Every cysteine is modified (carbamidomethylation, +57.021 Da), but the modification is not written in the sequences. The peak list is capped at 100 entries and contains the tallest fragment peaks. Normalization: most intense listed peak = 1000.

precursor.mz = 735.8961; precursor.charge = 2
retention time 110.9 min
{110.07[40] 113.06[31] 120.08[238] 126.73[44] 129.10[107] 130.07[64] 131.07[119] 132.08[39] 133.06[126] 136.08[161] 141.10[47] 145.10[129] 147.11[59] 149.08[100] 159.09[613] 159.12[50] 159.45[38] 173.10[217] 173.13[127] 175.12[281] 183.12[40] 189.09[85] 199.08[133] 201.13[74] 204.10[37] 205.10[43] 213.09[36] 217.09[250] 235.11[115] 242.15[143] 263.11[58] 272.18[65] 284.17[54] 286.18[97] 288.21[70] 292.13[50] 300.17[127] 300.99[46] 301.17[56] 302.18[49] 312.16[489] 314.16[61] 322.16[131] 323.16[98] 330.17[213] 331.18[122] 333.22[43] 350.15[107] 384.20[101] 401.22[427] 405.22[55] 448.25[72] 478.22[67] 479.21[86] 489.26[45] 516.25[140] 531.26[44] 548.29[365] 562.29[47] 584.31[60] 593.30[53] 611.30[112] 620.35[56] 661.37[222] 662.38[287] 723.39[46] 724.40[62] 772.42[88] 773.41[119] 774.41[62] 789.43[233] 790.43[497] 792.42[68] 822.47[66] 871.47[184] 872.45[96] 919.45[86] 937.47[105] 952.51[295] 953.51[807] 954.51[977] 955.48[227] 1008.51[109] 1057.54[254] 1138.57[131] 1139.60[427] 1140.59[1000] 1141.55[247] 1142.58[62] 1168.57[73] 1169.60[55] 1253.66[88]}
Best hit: TALQWFIYDSVK
Conf.: 90%
Monoisotopic mass: 1469.7555 Da; Cleavages seen: 8 of 11; Species: Homo sapiens; Observed mass: 1469.778 Da; Residues the ladder does not order: T1-A2, S10-K12
What each peak is: 159.09 -> W immonium | 1057.54 -> y8 | 120.08 -> F immonium | 173.10 -> b2 | 871.47 -> y7 | 136.08 -> Y immonium | 1138.57 -> b9 | 145.10 -> a2 | 611.30 -> y5 | 129.10 -> y1-H2O | 286.18 -> b3 | 1168.57 -> y9-NH3 | 448.25 -> y4 | 724.40 -> y6 | 584.31 -> y9-H2O++ | 593.30 -> y9++ | 333.22 -> y3

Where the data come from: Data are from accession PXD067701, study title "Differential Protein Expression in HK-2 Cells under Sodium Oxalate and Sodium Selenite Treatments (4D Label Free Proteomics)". Organism: Homo sapiens. The digest was prepared with trypsin. Acquisition: HCD on Q Exactive.